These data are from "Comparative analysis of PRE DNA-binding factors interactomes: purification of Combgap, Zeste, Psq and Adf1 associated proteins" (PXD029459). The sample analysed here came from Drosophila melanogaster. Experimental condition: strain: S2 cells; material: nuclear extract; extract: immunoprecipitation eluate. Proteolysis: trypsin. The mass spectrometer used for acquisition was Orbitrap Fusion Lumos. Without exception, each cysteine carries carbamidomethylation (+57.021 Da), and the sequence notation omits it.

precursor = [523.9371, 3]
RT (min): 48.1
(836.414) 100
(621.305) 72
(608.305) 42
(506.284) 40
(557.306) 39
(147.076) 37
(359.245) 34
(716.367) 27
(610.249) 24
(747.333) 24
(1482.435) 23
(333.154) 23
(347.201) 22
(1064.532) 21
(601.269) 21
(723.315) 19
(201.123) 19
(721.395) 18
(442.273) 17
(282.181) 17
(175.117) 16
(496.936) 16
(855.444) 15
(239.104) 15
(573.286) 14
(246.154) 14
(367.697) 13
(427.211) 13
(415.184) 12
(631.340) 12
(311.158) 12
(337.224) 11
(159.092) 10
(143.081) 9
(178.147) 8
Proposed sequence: ILHDEIDLDM[Oxidation]LAR
ID confidence: firm
PTMs: oxidation on M10 | Calculated monoisotopic mass: 1568.7868 Da | Explained intensity: 54% | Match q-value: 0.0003 | Neutral mass: 1568.789 Da
Labelled peaks: 175.117: y1 | 246.154: y2 | 311.158: y5²⁺ | 359.245: y3 | 367.697: y6²⁺ | 506.284: y4 | 557.306: y5-CH4SO | 608.305: b5 | 621.305: y5 | 716.367: y6-H2O | 721.395: b6 | 836.414: b7 | 1064.532: b9